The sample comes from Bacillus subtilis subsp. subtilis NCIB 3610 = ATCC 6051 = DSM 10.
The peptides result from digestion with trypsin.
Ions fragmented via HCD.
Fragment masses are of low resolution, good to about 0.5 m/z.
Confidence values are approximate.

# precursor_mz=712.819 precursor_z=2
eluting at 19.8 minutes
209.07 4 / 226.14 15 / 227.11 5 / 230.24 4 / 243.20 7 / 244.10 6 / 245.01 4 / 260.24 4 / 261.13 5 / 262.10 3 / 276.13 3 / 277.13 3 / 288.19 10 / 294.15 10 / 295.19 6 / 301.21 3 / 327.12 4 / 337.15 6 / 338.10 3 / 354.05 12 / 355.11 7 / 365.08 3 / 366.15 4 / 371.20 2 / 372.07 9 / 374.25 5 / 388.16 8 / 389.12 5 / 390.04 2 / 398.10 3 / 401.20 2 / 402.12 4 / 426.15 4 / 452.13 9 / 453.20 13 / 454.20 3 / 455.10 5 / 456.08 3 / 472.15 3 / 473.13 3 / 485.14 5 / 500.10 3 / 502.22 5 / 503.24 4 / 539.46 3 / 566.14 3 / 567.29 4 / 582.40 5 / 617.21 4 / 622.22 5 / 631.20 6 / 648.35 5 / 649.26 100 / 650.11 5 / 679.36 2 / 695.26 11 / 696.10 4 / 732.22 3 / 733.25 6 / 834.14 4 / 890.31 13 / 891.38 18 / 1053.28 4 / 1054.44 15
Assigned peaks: 260.24 = y2; 374.25 = y3; 502.22 = y4; 617.21 = y5; 732.22 = y6; 890.31 = y8; 372.07 = b3; 243.20 = y2-NH3; 226.14 = b2-H2O; 354.05 = b3-H2O
Possible sequences:
- ENQYGTDDQNLK (99%)
Matched intensity: 17%
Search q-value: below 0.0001
Species: Bacillus subtilis
Measured neutral mass: 1423.623 Da